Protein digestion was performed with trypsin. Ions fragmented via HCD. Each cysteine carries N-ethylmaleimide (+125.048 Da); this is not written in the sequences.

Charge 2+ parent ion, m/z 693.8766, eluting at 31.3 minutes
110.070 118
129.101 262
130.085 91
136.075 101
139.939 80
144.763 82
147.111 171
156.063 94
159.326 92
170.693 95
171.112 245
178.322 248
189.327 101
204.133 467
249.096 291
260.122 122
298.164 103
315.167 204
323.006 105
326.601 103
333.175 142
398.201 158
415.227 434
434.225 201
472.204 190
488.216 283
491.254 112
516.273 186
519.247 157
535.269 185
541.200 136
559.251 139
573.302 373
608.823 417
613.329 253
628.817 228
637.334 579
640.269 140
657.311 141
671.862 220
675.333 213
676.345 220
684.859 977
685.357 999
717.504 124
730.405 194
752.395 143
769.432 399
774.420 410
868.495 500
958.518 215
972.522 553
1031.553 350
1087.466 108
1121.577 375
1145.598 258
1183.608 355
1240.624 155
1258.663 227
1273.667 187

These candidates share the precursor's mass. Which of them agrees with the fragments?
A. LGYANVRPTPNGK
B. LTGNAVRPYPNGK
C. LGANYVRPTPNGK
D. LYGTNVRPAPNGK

Answer: C
Number of matched b and y ions: 16 for A, 9 for B, 19 for C and 8 for D.

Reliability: 99%
Peak assignments: {"129.101": "y1-18", "130.085": "y1-17", "136.075": "imm Y", "147.111": "y1", "171.112": "b2", "204.133": "y2", "298.164": "y6-18^2", "398.201": "y4-17", "415.227": "y4", "516.273": "y5", "519.247": "b5", "573.302": "y10^2", "608.823": "y11^2", "613.329": "y6", "628.817": "y12-17^2", "637.334": "y12^2", "684.859": "precursor-18^2", "685.357": "precursor-17^2", "752.395": "y7-17", "769.432": "y7", "774.420": "b7", "868.495": "y8", "972.522": "b9", "1031.553": "y9", "1145.598": "y10", "1183.608": "b11", "1240.624": "b12", "1273.667": "y12"}